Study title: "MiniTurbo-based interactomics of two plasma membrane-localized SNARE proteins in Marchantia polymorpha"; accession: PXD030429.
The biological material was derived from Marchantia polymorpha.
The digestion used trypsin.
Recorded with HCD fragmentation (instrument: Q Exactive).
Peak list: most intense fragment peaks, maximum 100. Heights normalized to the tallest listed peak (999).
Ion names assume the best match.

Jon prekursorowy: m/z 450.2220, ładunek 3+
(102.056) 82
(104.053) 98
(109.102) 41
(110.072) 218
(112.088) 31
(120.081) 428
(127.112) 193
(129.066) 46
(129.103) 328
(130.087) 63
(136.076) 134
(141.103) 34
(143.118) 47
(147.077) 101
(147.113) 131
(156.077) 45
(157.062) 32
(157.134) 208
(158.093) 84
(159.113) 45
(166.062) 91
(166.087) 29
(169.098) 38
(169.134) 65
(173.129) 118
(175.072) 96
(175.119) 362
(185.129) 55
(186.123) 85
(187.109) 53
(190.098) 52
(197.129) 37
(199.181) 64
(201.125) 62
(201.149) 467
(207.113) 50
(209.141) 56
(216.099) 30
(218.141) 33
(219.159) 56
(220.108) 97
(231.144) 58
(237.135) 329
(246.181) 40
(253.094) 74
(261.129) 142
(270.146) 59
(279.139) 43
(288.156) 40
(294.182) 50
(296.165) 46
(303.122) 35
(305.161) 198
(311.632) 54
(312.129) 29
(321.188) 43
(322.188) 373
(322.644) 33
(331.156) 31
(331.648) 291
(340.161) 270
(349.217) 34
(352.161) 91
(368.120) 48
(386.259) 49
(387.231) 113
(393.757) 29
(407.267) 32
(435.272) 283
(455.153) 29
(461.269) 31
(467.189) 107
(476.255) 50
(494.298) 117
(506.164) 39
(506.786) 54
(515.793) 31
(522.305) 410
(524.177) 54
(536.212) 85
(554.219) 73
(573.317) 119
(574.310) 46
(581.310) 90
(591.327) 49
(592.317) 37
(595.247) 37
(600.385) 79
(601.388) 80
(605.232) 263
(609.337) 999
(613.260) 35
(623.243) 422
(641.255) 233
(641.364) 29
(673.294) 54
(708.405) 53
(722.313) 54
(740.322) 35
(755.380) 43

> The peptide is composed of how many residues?
A total of 12 residues.

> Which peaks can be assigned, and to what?
* 175.119 = y1 +R
* 322.188 = y2 +F
* 435.272 = y3 +I
* 218.141 = y3²⁺
* 522.305 = y4 +S
* 609.337 = y5 +S
* 708.405 = y6 +V
* 237.135 = b2 +VH
* 352.161 = b3 +D
* 467.189 = b4 +D
* 554.219 = b5 +S
* 641.255 = b6 +S
* 740.322 = b7 +V
* 158.093 = y1-NH3
* 305.161 = y2-NH3
* 591.327 = y5-H2O
* 296.165 = y5-H2O²⁺
* 536.212 = b5-H2O
* 623.243 = b6-H2O
* 722.313 = b7-H2O
* 209.141 = a2
* 613.260 = a6
* 147.077 = int. SS-CO
* 157.062 = int. SS-H2O
* 159.113 = int. SV-CO
* 169.098 = int. SV-H2O
* 173.129 = int. SI-CO
* 175.072 = int. SS
* 187.109 = int. SV
* 201.125 = int. SI
* 253.094 = int. HD
* 270.146 = int. SSI-H2O
* 288.156 = int. SSI
* 368.120 = int. HDD
* 455.153 = int. HDDS
* 110.072 = H immonium
* 112.088 = R-NH3 immonium
* 120.081 = F immonium

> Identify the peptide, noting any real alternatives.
{"VHDDSSVSSIFR": "99%"}

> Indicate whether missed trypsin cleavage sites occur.
None were missed.